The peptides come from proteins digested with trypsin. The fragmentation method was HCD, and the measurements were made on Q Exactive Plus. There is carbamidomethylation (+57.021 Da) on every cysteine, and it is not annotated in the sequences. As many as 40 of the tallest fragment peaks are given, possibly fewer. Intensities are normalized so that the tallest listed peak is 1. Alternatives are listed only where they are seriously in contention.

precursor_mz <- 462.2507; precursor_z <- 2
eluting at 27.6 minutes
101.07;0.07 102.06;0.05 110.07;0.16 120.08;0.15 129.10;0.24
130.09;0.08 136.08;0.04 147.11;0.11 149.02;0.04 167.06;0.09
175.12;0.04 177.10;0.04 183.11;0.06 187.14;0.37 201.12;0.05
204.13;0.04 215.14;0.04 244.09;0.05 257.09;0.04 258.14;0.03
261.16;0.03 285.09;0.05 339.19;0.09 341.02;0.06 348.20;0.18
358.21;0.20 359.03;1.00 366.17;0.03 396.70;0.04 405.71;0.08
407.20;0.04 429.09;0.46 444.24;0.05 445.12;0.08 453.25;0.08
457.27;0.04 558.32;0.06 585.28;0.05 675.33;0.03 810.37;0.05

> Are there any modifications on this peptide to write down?
Nope.

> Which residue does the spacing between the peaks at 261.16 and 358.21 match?
The difference is 97.05, which corresponds to proline (P), residue mass 97.05.

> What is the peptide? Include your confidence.
LDHTVPGGK
Reliability: very strong

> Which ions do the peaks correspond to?
110.07 (immonium H); 129.10 (y1-H2O); 130.09 (y1-NH3); 147.11 (y1); 201.12 (a2); 204.13 (y2); 261.16 (y3); 339.19 (y7-H2O^2+); 348.20 (y7^2+); 358.21 (y4); 366.17 (b3); 396.70 (y8-H2O^2+); 405.71 (y8^2+); 453.25 (precursor-H2O^2+); 457.27 (y5); 558.32 (y6)